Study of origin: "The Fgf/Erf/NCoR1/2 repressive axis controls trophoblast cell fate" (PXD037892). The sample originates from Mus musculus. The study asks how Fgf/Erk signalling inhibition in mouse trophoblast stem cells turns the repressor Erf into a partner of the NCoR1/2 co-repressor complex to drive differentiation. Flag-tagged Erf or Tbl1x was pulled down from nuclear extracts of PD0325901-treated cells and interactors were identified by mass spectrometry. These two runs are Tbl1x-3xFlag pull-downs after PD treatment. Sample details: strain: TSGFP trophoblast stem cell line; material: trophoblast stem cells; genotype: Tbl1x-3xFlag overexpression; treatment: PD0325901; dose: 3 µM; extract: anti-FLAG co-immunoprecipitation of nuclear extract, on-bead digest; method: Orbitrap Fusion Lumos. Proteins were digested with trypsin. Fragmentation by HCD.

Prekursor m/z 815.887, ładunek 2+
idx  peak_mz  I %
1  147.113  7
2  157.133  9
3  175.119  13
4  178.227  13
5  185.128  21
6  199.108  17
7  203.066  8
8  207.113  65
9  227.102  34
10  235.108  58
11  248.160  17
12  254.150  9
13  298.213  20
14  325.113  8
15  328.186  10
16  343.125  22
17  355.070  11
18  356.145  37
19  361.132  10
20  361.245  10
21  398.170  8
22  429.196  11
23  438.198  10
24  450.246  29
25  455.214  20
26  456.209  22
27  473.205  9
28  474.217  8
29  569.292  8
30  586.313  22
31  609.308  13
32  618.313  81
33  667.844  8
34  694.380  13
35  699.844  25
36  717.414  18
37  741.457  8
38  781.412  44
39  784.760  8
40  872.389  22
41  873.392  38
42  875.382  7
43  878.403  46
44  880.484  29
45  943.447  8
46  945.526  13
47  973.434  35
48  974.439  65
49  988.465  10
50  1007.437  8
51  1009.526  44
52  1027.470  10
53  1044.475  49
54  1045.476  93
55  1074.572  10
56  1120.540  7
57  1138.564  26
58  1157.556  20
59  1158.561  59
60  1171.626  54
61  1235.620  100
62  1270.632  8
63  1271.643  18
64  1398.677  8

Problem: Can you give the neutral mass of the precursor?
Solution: The value is 1629.759 Da, the product of (m/z − 1.00728) and 2.

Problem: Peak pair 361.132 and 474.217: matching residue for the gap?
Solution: Spacing 113.085 -> leucine or isoleucine (L/I), residue mass 113.084.

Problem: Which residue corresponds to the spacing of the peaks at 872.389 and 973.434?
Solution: It works out to 101.045, which fits threonine (T) (residue mass 101.048).

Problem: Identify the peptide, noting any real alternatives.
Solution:
1. SDGTLLATGSYDGFAR: near certain, 99%

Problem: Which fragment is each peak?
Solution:
| m/z | ion |
|---|---|
| 175.119 | y1+ |
| 203.066 | b2+ |
| 343.125 | b4-H2O+ |
| 361.132 | b4+ |
| 450.246 | y4+ |
| 456.209 | b5-H2O+ |
| 474.217 | b5+ |
| 569.292 | b6-H2O+ |
| 872.389 | y8+ |
| 973.434 | y9+ |
| 1044.475 | y10+ |
| 1157.556 | y11+ |
| 1270.632 | y12+ |

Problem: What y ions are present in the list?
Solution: y1, y4, y8, y9, y10, y11 and y12.